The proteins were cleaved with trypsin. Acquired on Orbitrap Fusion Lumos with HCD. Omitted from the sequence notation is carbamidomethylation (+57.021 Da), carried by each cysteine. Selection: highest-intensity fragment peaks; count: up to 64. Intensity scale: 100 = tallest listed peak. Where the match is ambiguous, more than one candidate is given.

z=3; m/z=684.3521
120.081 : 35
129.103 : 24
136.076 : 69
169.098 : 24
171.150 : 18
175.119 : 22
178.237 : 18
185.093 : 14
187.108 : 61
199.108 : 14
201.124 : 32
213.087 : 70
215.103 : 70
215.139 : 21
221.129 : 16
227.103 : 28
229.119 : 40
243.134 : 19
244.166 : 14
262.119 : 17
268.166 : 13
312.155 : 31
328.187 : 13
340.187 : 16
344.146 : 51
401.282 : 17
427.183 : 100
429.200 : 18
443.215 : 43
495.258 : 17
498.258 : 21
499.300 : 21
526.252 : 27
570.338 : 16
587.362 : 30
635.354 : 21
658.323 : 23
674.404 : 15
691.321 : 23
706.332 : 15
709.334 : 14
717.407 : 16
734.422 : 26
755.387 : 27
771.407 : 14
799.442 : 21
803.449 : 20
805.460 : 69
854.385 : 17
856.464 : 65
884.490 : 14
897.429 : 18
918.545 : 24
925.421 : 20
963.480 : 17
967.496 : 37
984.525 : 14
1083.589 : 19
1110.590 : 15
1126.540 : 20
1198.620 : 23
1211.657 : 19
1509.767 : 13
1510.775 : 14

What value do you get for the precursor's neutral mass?
2050.034 Da, where the mass equals 3 times (m/z − 1.00728).

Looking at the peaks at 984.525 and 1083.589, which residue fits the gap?
The two peaks differ by 99.064; this matches valine (V), residue mass 99.068.

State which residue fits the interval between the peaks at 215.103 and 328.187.
Gap of 113.084 observed, consistent with residue mass 113.084 for leucine or isoleucine (L/I).

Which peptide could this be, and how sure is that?
#1 VDIDVPDVDVQGPDWHLK[+4.0251] (secure)

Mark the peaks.
a2 = 187.108, b2 = 215.103, int. DVP = 312.155, b3 = 328.187, int. DID = 344.146, y3 = 401.282, int. DVPD = 427.183, int. DVDV = 429.200, b4 = 443.215, int. PDVDV = 526.252, y4-NH3 = 570.338, y4 = 587.362, y13(2+) = 755.387, y6 = 799.442, y7 = 856.464, y8-NH3 = 967.496, y8 = 984.525, y9 = 1083.589, y10 = 1198.620, y13 = 1509.767, y13 iso1 = 1510.775

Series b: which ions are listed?
b2, b3 and b4.